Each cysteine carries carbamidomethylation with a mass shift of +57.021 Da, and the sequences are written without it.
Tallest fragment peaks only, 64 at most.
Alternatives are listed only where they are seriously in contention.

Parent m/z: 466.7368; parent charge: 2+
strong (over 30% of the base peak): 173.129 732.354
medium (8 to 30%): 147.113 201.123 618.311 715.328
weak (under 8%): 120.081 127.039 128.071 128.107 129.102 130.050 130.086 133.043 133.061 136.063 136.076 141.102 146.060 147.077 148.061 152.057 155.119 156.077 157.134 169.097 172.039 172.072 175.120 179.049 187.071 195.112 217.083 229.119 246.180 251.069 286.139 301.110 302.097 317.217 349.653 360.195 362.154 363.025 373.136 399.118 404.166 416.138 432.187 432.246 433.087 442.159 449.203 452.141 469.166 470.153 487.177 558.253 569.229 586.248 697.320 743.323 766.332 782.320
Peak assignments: 147.113: y1 +K, 246.180: y2 +V, 317.217: y3 +A, 432.246: y4 +D, 618.311: y6 +GE, 732.354: y7 +N, 201.123: b2 +SI, 129.102: y1-H2O, 130.086: y1-NH3, 715.328: y7-NH3, 173.129: a2, 172.072: internal-NG, 187.071: internal-GE, 286.139: internal-DAV, 302.097: internal-GED, 373.136: internal-GEDA, 416.138: internal-NGED
First choice: SINGEDAVK (prob. 0.99)
Theoretical neutral mass: 931.4611 Da
Mass error: -2.2 ppm
Matched intensity: 72%
Observed mass: 931.459 Da
Residues the ladder does not order: S1-I2, G4-E5

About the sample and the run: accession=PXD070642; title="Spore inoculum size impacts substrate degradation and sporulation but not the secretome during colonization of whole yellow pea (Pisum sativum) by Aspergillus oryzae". Species in the dataset: Lathyrus oleraceus and Aspergillus oryzae RIB40. Experimental condition: material: aqueous extract of colonized pea; time: 7 days; medium: whole yellow pea (solid-state fermentation). Proteins were digested with trypsin. Spectra were acquired on Orbitrap Exploris 480.